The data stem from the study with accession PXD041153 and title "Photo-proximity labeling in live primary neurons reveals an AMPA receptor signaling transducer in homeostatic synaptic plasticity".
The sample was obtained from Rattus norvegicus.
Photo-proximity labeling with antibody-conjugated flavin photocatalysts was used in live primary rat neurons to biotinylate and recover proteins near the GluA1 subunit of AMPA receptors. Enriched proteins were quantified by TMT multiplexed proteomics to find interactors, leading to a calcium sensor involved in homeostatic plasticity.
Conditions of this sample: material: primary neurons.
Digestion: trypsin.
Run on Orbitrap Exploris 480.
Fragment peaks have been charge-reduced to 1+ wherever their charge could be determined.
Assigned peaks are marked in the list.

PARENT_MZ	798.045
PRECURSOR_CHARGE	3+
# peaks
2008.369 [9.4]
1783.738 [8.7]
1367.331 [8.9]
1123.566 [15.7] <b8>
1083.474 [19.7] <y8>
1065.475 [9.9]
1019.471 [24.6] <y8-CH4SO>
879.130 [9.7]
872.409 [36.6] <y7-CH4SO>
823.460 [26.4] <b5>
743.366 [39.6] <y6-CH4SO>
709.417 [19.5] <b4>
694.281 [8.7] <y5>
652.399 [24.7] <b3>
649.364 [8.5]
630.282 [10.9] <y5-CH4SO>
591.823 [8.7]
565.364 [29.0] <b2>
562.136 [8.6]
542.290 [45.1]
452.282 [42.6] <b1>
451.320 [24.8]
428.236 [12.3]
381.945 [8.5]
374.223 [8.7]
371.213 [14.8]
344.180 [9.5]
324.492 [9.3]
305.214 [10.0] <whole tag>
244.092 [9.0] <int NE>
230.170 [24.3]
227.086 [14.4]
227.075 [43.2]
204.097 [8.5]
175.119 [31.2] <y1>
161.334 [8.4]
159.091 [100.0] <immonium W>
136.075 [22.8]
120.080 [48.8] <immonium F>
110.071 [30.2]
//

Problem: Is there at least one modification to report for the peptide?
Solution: Yes, specifically a TMTpro tag on the N-terminus and oxidation on M14.

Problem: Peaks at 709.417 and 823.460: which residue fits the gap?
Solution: Spacing 114.043 -> asparagine (N), residue mass 114.043.

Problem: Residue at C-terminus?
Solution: Arginine (R).

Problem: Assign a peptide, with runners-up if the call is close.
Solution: [+304.2071]-FISGNEGNWFEIEM[+15.9949]NER
Reliability: 0.99

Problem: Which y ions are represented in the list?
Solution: y1, y5 and y8.

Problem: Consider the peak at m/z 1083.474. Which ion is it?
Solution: What appears at m/z 1083.474 is y8, namely the last 8 residues (FEIEMNER), charge 1+.

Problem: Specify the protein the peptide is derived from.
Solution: Desmoglein-1 (DSG1, Q02413, Homo sapiens), residues 309 to 325.